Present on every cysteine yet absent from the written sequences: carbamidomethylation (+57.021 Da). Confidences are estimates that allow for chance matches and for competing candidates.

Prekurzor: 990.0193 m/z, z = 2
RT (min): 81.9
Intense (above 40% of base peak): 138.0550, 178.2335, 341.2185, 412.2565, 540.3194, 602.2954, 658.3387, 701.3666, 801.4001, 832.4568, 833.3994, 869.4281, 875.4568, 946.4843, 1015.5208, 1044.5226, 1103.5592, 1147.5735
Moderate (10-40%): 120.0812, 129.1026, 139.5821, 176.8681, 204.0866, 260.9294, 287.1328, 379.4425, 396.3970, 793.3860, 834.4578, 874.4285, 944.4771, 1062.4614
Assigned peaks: {"y8": 832.4568, "b3": 341.2185, "b4": 412.2565, "b5": 540.3194, "b8": 875.4568, "b11": 1147.5735, "b9-H2O": 944.4771, "b10-H2O": 1015.5208, "internal-ASQ": 287.1328, "internal-PASQAF": 602.2954, "F immonium": 120.0812}
Best hit: VIQAQTAYSANPASQAFVL (strong, 90%)
Chemical formula: C89H139N23O28; Theoretical neutral mass: 1978.0160 Da; Precursor error: +4.1 ppm; Cleavages seen: 5 of 18; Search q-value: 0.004; Source protein: Syntenin-1 (Sdcbp, O08992); Protein positions: 15-33; Observed mass: 1978.024 Da; Order taken from the database: V1-Q3, T6-Y8, S9-N11, P12-L19

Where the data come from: Sampled organism(s): Mus musculus. Recorded for this sample: strain: MIN6; material: small extracellular vesicles from beta cells. Protease for the digest: trypsin. Instrument: Orbitrap Fusion Lumos; fragmentation: HCD.